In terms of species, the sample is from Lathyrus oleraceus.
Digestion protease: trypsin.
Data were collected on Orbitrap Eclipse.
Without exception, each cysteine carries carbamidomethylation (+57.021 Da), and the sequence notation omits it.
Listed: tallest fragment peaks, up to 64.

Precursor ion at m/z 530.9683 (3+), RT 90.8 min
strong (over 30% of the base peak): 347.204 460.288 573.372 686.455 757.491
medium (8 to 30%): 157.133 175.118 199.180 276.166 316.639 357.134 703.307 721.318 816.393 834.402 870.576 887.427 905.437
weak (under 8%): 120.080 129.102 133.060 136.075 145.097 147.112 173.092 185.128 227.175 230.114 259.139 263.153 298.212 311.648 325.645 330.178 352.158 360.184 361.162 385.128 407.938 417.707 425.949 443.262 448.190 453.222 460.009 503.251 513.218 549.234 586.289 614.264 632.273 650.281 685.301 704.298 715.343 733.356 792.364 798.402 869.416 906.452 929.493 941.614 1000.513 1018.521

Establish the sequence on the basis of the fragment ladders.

Precursor m/z = 530.9683, charge = 3+, neutral mass = 1589.883 Da.

Start at 19.018 (water plus a proton) and follow the y series from the C-terminus:
y1 175.118: +156.100 = R
y2 276.166: +101.048 = T
y3 347.204: +71.038 = A
y4 460.288: +113.084 = L/I
y5 573.372: +113.084 = L/I
y6 686.455: +113.083 = L/I
y7 757.491: +71.036 = A
y8 870.576: +113.085 = L/I
y9 941.614: +71.038 = A
Delta mass, final y ion to intact peptide (MH+): 649.28 = a gap, left open

b series, N-terminal residue first, counted from a proton (1.007):
b2 173.092: +172.085 = possibly A + T
b 549.234: +376.142 = a gap, left open
b 650.281: +101.047 = T
b 721.318: +71.037 = A
b 834.402: +113.084 = L/I
b 905.437: +71.035 = A
b 1018.521: +113.084 = L/I

Result: <172.085><376.142>TALALLLATR, incomplete where a mass is shown. L is written for L/I.

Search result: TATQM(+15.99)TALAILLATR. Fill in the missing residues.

172.085: TA, 172.085 by calculation
376.142: TQM(+15.99), 376.142 by calculation
The whole peptide comes to 1589.881 Da, against 1589.883 measured.

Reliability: almost certain
Peak identities:
460.29,y4+
573.37,y5+
347.20,y3+
686.46,y6+
757.49,y7+
905.44,b9+
887.43,b9-H2O+
721.32,b7+
703.31,b7-H2O+
870.58,y8+
834.40,b8+
175.12,y1+
816.39,b8-H2O+
199.18,IL-CO internal
276.17,y2+
157.13,AL-CO internal
1018.52,b10+
549.23,b5+
145.10,a2+
632.27,b6-H2O+
227.18,IL internal
173.09,b2+
650.28,b6+
330.18,y3-NH3+
259.14,y2-NH3+
298.21,LAI internal
185.13,AL internal
1000.51,b10-H2O+
443.26,y4-NH3+
704.30,b7-NH3+
941.61,y9+
230.11,TQ internal